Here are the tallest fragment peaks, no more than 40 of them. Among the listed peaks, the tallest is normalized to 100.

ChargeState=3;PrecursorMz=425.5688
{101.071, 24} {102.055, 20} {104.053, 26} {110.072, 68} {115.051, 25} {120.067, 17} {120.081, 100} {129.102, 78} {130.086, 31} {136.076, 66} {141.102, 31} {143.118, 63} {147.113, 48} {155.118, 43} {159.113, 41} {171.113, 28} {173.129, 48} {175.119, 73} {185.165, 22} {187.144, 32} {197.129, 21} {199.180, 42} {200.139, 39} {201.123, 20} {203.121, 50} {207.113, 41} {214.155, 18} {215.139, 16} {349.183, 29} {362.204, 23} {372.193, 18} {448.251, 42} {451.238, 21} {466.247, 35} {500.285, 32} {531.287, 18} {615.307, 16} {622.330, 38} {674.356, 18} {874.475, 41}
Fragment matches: Imm-Q (101.071) | Imm-E (102.055) | Imm-M (104.053) | y1 (175.119) | a2 (203.121) | y4 (674.356) | y6 (874.475)
Match: VMAVSLK(+114.04)EQR
ID confidence: 65%

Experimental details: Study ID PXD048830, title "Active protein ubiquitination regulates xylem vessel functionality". The sample is from Arabidopsis thaliana. Sample conditions: material: seedling; treatment: dexamethasone (DEX); dose: 10 uM; time: 6 h; medium: Murashige and Skoog medium; extract: ubiquitin remnant (K-ε-GG) peptide immunoprecipitation. The protease here was trypsin. Mass spectrometer Q Exactive Plus, fragmentation HCD.